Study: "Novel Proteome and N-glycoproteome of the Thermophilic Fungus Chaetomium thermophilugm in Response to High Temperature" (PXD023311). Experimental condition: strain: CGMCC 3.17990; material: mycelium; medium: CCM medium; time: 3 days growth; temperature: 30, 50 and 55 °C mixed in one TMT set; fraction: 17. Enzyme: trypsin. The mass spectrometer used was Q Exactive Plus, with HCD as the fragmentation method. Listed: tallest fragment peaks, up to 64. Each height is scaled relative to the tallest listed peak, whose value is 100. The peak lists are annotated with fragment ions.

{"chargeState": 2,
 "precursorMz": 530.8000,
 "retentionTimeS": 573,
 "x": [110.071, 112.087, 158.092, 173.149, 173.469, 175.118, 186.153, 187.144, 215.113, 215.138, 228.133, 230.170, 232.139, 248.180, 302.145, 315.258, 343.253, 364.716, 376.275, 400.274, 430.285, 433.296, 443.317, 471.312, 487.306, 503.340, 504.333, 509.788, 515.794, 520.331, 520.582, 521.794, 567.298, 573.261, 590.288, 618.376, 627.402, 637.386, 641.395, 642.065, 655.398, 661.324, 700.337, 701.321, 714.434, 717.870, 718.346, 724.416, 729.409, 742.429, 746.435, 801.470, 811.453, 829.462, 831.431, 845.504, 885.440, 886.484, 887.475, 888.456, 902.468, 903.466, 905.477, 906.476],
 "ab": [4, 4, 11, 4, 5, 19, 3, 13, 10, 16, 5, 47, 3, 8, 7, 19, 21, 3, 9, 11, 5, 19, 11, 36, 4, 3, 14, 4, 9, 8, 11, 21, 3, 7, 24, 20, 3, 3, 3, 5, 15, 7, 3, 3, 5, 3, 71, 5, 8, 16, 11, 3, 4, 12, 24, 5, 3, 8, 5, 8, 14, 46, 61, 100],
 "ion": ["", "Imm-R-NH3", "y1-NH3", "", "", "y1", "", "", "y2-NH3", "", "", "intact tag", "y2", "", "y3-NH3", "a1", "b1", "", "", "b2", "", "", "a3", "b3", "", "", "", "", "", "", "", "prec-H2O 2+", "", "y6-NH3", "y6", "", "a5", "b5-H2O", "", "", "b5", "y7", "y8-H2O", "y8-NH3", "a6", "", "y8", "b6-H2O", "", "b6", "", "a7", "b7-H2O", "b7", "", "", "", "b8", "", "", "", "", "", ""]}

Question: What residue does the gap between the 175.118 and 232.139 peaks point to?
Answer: The interval measures 57.021 and matches glycine (G), residue mass 57.021.

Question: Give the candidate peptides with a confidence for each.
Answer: (+229.16)-IGAPSSSGR (0.99)

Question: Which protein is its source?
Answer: Dynamin-like GTPase MGM1, mitochondrial (MGM1, G0SGC7, Chaetomium thermophilum), residues 927 to 935.

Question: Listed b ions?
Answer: b1, b2, b3, b5, b6, b7 and b8.